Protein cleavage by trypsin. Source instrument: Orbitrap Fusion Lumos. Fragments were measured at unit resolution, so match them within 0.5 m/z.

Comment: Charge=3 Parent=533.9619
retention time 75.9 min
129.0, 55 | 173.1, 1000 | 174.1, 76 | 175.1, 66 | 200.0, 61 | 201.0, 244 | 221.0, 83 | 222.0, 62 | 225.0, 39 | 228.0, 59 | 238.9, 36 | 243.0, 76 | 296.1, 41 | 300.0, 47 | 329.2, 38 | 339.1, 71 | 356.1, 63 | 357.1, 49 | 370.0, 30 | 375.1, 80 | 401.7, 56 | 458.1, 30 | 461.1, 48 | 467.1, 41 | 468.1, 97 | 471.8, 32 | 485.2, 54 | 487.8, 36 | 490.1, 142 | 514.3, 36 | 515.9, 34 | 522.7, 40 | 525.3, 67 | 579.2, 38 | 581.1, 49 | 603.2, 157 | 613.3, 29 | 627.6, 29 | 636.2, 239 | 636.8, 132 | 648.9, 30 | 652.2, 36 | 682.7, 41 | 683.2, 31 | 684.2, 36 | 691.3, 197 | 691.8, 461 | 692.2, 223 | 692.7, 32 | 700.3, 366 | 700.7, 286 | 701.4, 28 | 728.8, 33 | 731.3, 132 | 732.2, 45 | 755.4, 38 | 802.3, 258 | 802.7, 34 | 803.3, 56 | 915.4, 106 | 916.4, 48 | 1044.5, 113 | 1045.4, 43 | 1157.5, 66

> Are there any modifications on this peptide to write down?
No reportable modification.

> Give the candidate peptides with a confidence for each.
TVQNLEIAKIDAER
Estimated confidence: 99%

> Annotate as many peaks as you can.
{"375.1": "y3", "490.1": "y4", "603.2": "y5", "731.3": "y6", "802.3": "y7", "401.7": "y7(2+)", "915.4": "y8", "458.1": "y8(2+)", "1044.5": "y9", "522.7": "y9(2+)", "1157.5": "y10", "579.2": "y10(2+)", "636.2": "y11(2+)", "700.3": "y12(2+)", "201.0": "b2", "329.2": "b3", "613.3": "b11(2+)", "648.9": "b12(2+)", "691.3": "y12-18(2+)", "173.1": "a2", "732.2": "y6 13C", "916.4": "y8 13C", "1045.4": "y9 13C"}

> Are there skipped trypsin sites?
1 missed, following K9.

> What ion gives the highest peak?
Identity of m/z 173.1: a2 - the first 2 residues (TV), charge 1+, minus CO.

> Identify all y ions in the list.
y3, y4, y5, y6, y7, y8, y9, y10, y11 and y12.

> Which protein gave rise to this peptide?
Large ribosomal subunit protein uL3 (rplC, Q0K619), residues 174 to 187.